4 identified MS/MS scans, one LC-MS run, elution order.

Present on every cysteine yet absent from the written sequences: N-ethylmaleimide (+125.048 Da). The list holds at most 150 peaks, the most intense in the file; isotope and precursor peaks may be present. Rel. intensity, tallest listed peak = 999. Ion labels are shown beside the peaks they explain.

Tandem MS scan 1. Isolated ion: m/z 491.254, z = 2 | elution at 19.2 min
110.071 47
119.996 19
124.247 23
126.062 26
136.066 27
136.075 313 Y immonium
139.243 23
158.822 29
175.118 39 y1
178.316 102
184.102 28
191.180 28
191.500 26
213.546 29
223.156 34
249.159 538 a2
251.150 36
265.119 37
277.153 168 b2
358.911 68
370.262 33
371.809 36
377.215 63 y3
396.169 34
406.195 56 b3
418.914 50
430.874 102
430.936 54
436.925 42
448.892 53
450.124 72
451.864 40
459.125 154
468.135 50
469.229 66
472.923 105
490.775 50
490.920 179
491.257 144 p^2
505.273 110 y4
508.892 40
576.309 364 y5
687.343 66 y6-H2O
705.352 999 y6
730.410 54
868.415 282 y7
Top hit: LYEAQTTR (prob. 0.99)

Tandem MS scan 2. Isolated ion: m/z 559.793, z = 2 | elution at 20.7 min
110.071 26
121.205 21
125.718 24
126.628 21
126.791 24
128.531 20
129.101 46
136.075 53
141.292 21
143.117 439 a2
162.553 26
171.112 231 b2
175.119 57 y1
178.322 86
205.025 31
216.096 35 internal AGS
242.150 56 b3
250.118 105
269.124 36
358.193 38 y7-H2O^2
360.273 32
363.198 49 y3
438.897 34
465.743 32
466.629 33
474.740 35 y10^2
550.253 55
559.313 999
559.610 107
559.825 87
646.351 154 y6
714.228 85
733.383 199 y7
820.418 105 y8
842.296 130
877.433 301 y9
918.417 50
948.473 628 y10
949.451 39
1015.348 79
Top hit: AVAGSSSPVSTR (prob. 0.99)

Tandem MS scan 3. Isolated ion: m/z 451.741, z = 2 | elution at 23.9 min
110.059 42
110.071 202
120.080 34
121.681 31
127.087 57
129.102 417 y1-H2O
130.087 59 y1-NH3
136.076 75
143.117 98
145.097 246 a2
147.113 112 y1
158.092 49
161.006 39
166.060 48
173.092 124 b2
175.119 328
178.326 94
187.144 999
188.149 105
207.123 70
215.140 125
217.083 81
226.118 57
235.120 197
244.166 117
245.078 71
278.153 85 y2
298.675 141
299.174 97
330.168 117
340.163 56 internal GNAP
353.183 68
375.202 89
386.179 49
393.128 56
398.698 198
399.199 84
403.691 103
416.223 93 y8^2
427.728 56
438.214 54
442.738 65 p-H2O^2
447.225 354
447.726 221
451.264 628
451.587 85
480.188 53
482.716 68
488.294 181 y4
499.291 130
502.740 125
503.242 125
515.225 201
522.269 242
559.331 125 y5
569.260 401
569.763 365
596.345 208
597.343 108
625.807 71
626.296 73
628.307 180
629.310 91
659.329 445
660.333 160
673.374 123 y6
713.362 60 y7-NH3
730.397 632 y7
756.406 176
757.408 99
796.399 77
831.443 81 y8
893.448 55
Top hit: ATGNAPIMK (prob. 0.99)

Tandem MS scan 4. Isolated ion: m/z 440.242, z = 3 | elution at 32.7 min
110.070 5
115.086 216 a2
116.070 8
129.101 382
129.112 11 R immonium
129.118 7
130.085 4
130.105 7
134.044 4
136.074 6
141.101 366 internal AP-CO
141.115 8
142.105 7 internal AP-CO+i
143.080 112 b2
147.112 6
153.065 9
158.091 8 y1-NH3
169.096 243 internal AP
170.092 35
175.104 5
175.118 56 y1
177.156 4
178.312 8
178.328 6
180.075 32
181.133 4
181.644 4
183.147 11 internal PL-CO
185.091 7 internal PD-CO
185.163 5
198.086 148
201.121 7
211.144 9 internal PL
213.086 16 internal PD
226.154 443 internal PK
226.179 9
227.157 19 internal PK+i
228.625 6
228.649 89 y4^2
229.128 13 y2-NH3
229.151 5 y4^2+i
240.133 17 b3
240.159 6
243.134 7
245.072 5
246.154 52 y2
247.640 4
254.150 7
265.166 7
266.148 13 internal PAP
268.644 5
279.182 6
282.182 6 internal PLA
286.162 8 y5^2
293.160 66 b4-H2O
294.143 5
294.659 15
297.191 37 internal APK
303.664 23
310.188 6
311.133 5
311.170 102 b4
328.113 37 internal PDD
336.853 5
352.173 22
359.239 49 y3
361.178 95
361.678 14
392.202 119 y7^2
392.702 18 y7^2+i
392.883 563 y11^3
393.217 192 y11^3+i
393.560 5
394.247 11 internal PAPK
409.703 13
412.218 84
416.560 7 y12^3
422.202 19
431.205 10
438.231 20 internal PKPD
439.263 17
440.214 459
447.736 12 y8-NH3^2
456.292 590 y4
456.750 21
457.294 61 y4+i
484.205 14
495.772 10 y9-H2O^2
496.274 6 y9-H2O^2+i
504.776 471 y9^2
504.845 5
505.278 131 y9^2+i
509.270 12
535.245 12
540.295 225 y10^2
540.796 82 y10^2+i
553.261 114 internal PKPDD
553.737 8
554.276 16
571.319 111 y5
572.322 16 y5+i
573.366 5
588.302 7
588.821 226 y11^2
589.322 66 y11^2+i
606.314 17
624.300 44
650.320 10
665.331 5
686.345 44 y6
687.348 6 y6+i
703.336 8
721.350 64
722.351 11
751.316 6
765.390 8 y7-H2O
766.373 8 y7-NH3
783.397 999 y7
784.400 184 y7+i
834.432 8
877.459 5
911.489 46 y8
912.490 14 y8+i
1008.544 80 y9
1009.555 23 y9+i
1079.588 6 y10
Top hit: AAPAPKPDDPLAR (prob. 0.99)

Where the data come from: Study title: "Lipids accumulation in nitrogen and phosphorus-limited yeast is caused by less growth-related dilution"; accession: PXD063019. The study covers Yarrowia lipolytica and Rhodotorula toruloides. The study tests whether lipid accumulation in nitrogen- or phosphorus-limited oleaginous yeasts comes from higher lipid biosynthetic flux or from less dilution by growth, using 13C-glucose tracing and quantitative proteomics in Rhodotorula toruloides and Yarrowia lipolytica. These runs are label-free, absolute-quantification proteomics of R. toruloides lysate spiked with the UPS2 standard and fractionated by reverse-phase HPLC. The sample: strain: IFO0880; material: cells; method: label-free data-dependent acquisition, Orbitrap Fusion Lumos. Proteins were digested with trypsin. Peptide fragmentation: HCD.